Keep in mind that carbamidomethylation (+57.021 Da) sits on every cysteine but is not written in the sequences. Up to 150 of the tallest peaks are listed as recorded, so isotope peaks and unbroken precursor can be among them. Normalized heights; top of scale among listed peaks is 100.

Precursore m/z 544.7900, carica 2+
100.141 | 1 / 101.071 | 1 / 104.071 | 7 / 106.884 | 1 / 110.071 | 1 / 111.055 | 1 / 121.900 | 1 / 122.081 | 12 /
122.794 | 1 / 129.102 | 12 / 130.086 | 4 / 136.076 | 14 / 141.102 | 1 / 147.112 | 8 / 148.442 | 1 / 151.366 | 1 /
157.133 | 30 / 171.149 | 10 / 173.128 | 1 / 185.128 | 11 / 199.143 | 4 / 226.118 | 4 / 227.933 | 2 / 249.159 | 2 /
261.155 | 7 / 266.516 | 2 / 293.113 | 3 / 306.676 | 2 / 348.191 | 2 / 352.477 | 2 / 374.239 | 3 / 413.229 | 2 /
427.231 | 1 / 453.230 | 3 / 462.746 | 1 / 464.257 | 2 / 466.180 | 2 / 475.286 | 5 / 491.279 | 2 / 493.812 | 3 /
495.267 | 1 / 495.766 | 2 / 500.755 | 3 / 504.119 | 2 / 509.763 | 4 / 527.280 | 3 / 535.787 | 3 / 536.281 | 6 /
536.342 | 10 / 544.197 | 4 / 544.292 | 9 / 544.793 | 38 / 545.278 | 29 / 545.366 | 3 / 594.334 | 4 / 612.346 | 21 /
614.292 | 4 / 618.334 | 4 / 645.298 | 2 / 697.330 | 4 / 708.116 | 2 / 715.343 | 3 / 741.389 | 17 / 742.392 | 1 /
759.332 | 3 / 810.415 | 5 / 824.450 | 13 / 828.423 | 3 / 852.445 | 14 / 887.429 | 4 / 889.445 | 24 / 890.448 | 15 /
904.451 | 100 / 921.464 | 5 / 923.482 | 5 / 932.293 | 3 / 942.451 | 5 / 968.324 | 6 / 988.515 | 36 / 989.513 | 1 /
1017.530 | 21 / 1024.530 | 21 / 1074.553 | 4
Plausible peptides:
* ALYEHTINK - confident, 99%
Formula: C49H77N13O15; Precursor error: -0.7 ppm; Matched intensity: 47%; Cleavages seen: 8 of 8; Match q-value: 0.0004; Protein match: DNA-directed RNA polymerase III subunit RPC2 (POLR3B, Q9NW08); Position in protein: 644-652; Observed mass: 1087.565 Da; Order not fixed by the main ion series: none
Labelled peaks: 110.07 immonium H, 129.10 y1-H2O, 130.09 y1-NH3, 136.08 immonium Y, 147.11 y1, 157.13 a2, 185.13 b2, 261.16 y2, 293.11 int. YE, 306.68 y5++, 348.19 b3, 374.24 y3, 475.29 y4, 500.76 y8-NH3++, 535.79 parent-H2O++, 536.28 parent-NH3++, 594.33 y5-H2O, 612.35 y5, 614.29 b5, 697.33 b6-H2O, 715.34 b6, 741.39 y6, 742.39 y6 iso1, 810.42 b7-H2O, 828.42 b7, 887.43 y7-NH3, 904.45 y7, 1017.53 y8

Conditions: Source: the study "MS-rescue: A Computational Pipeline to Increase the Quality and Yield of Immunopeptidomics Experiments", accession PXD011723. Sample source (organism): Homo sapiens. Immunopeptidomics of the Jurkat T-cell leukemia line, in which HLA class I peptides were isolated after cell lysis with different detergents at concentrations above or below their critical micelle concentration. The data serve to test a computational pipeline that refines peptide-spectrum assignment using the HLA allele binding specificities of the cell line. Detergent lysis, W6/32 anti-HLA class I immunoprecipitation, acid elution, reversed-phase prefractionation pooled into two fractions (odd/even), nano-UPLC-MS/MS on Orbitrap Fusion Lumos, unspecific cleavage, label-free. Sample details: strain: Jurkat; material: cells; health: T-cell acute lymphoblastic leukemia; treatment: lysis with sodium deoxycholate; dose: 0.25% (w/v); extract: HLA class I immunoprecipitation (W6/32); fraction: pooled odd fractions. Was there a digestion step? No, the peptides were measured without protease treatment. Data were collected on Orbitrap Fusion Lumos.